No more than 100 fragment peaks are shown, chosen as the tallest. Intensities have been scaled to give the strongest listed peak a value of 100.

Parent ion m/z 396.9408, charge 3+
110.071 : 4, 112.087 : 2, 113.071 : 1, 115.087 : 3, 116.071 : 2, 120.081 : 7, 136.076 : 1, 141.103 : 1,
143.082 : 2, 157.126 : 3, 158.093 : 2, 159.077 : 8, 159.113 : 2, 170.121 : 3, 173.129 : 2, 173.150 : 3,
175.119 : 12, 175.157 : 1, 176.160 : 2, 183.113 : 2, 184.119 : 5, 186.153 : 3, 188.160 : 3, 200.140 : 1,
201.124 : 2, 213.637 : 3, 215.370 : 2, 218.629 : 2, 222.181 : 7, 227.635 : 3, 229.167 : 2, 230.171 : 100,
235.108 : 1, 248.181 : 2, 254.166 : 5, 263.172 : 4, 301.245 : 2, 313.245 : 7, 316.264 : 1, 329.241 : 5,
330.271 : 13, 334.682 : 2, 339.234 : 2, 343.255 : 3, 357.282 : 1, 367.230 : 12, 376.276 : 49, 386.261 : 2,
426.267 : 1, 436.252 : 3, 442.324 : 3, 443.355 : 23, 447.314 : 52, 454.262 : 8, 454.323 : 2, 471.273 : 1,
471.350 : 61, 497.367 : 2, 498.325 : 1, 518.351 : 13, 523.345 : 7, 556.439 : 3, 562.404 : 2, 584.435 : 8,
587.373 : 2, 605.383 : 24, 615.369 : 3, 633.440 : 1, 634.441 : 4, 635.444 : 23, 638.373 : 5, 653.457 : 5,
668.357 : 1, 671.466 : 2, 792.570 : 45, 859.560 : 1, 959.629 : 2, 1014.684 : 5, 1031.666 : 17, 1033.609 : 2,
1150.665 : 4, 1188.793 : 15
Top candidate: K[+229.1629]LLSAAK[+229.1629] (confidence 0.75)
Observed mass: 1187.801 Da
Fragment annotation: y1 (376.28), y2 (447.31), y3 (518.35), y4 (605.38), b2 (471.35), b3 (584.44), b4 (671.47), y4-H2O (587.37), b2-NH3 (454.32), b4-H2O (653.46), a1 (330.27), a2 (443.36), a3 (556.44), whole tag (230.17)

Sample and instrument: Species of origin: Homo sapiens. Sample conditions: strain: iPSC line with NKX2-1 GFP and SFTPC tdTomato reporters; material: iPSC-derived alveolar epithelial type 2 cells; genotype: doxycycline-inducible KRAS G12D in AAVS1; extract: whole proteome; tmt mix: doxycycline vs vehicle. Peptides were generated by digestion with trypsin. The spectra were recorded on Q Exactive HF-X. Fragment m/z values are singly charged equivalents where a charge could be assigned, and as recorded otherwise.